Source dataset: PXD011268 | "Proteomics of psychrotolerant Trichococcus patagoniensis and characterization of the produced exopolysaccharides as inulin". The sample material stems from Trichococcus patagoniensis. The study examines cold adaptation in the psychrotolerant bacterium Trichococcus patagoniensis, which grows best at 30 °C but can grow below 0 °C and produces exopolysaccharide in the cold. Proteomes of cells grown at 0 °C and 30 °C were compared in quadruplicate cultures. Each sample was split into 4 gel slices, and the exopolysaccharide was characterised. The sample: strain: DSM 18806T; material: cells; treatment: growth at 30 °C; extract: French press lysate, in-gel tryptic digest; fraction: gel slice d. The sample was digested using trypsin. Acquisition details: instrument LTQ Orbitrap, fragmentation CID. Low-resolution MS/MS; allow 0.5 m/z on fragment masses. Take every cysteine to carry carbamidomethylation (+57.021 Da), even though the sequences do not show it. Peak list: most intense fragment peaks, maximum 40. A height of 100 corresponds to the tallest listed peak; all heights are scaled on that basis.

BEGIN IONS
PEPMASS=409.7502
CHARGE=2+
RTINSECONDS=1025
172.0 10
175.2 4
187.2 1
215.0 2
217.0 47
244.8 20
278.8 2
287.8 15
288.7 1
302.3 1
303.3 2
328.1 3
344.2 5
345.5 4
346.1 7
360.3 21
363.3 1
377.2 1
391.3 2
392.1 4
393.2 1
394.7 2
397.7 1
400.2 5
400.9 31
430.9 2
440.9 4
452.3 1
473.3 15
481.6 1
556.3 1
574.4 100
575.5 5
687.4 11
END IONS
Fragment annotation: 175.2 y1; 360.3 y3; 473.3 y4; 574.4 y5; 287.8 y5++; 687.4 y6; 344.2 y6++; 244.8 b2; 346.1 b3; 328.1 b3-H2O; 217.0 a2; 400.9 precursor-H2O++; 575.5 y5 isotope
Suggested sequence: MITLGKR (high)
Elemental formula: C35H67N11O9S
Calculated mass: 817.4844 Da
Precursor mass error: +1.8 ppm
Intensity explained: 85%
Species: Trichococcus patagoniensis
Measured neutral mass: 817.486 Da
Stretches of unproven order: G5-K6